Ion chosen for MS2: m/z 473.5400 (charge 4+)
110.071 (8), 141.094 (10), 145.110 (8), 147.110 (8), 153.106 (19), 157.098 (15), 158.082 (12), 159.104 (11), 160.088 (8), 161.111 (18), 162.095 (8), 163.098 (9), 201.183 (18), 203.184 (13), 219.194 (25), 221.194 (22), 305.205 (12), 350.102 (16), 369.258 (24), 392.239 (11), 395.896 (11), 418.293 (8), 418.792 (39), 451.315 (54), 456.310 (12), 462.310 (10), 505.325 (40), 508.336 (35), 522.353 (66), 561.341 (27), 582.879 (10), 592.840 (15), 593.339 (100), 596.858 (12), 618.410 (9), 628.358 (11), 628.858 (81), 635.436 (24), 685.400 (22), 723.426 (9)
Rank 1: (itraq8)-K(itraq8)VSM(ox)DALAK(itraq8)
P(correct): 0.99
Modifications: an iTRAQ 8-plex tag on the N-terminus, an iTRAQ 8-plex tag on K1, oxidation on M4 and an iTRAQ 8-plex tag on K9 | Molecular formula: C62[13C]21H147N20[15N]3O23S | Calculated monoisotopic mass: 1890.1376 Da | Mass error: -3.6 ppm | Bond coverage: 7 of 8 | Measured neutral mass: 1890.131 Da
Fragment ions:
mz,ion
593.339,b5++
628.858,b6++
522.353,y2
451.315,y1
505.325,y2-NH3
418.792,b2++
369.258,b1++
635.436,y3
685.400,b7++
350.102,internal SM(ox)D
462.310,b3++
618.410,y3-NH3

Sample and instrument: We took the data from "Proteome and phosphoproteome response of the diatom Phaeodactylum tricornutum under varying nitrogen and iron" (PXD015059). The sample was prepared from Phaeodactylum tricornutum. Sample conditions: material: cells; fraction: fraction 3. Instrument: LTQ Orbitrap Velos.